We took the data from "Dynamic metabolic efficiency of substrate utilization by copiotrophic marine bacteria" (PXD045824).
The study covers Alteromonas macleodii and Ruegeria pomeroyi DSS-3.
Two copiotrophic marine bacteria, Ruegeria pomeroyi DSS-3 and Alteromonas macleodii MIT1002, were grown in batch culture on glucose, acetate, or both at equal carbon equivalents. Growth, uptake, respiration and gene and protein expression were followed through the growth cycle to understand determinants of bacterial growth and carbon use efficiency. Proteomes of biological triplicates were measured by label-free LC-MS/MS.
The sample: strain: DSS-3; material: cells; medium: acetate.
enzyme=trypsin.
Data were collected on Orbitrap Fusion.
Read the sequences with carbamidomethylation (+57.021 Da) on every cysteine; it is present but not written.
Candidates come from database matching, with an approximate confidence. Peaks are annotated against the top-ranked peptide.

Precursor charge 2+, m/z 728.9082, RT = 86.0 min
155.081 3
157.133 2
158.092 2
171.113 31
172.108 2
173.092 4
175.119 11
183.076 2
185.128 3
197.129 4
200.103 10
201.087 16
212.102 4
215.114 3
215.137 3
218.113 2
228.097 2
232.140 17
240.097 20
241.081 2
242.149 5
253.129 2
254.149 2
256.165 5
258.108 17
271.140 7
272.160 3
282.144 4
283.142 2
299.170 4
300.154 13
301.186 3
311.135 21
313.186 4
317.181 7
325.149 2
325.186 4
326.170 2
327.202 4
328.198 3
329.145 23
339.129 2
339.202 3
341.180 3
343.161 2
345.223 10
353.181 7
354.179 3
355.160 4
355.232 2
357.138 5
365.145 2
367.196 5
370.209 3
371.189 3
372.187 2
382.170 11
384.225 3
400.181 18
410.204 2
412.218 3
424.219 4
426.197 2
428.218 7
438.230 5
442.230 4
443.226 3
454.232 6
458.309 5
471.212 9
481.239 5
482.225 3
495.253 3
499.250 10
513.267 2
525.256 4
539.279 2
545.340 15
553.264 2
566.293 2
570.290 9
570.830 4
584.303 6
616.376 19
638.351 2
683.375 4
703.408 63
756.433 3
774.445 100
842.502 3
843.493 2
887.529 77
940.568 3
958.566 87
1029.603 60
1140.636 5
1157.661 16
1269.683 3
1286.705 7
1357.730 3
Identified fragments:
175.12,y1 +R
232.14,y2 +G
345.22,y3 +I
458.31,y4 +L
545.34,y5 +S
616.38,y6 +A
703.41,y7 +S
774.45,y8 +A
887.53,y9 +L
958.57,y10 +A
1029.60,y11 +A
1157.66,y12 +Q
1286.71,y13 +E
1357.73,y14 +A
171.11,b2 +VA
300.15,b3 +E
499.25,b5 +QA
570.29,b6 +A
683.38,b7 +L
158.09,y1-NH3
215.11,y2-NH3
328.20,y3-NH3
756.43,y8-H2O
1140.64,y12-NH3
1269.68,y13-NH3
282.14,b3-H2O
410.20,b4-H2O
481.24,b5-H2O
482.23,b5-NH3
553.26,b6-NH3
272.16,a3
157.13,AL-CO internal
172.11,QA-CO internal
173.09,AE-CO internal
183.08,AE-H2O internal
185.13,AL internal
200.10,QA internal
201.09,AE internal
240.10,EQ-H2O internal
256.17,AAL internal
258.11,EQ internal
271.14,QAA internal
311.14,AEQ-H2O internal
327.20,AALA internal
329.15,AEQ internal
384.23,QAAL internal
400.18,AEQA internal
Best hit: VAEQAALASASLIGR 99%
Mods: none
Mass error: -1.8 ppm
Cleavages seen: 14 of 14
From protein: Fructose-1,6-bisphosphatase (glpX, Q5LSN4)
Position in protein: 16-30
Protein's organism: Ruegeria pomeroyi
Precursor neutral mass: 1455.802 Da
Order not fixed by the main ion series: none